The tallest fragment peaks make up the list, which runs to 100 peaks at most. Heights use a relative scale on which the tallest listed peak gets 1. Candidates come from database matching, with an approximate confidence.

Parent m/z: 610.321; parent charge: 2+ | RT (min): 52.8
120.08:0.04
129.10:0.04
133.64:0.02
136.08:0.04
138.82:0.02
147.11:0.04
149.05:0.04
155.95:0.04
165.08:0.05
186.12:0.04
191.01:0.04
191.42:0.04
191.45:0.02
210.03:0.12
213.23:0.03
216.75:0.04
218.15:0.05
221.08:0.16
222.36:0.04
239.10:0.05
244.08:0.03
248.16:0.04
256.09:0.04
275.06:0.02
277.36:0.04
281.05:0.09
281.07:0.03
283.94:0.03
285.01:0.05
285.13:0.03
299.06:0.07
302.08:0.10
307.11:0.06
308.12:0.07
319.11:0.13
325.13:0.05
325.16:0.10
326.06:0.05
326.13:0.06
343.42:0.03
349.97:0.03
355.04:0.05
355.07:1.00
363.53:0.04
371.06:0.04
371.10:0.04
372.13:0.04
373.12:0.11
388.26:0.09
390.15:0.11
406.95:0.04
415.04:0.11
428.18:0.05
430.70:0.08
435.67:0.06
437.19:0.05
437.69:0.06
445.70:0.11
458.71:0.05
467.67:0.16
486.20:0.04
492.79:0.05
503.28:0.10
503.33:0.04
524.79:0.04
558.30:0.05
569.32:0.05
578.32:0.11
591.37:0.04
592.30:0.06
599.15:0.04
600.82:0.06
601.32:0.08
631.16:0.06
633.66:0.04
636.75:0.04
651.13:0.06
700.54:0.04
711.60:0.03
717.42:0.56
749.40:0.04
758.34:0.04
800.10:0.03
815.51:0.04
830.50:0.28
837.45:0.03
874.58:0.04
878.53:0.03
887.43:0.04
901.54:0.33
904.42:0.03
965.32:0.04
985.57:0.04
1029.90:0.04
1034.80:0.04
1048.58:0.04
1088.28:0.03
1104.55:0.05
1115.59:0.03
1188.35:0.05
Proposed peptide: NGM[Oxidation]AITLDGIAK
Certainty: weak, 50%
Other candidates: NGM[Oxidation]ALTLDGIAK (weak, 50%)
Neutral mass: 1218.627 Da
Labelled peaks (first sequence):
- 147.11: y1
- 218.15: y2
- 388.26: y4
- 503.28: y5
- 717.42: y7
- 830.50: y8
- 901.54: y9
- 1048.58: y10
- 524.79: y10 2+
- 319.11: b3
- 390.15: b4
- 129.10: y1-H2O
- 492.79: y10-CH4SO 2+
- 302.08: b3-NH3
- 372.13: b4-H2O
- 373.12: b4-NH3
- 486.20: b5-NH3
- 578.32: parent-CH4SO 2+
- 601.32: parent-H2O 2+

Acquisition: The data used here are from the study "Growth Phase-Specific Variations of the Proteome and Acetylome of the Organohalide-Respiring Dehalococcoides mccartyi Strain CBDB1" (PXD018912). The sample was taken from Dehalococcoides mccartyi CBDB1. Recorded for this sample: strain: CBDB1; material: cells; medium: carbonate-buffered synthetic medium with acetate, hydrogen and 1,2,3-trichlorobenzene. The proteins were cleaved with trypsin.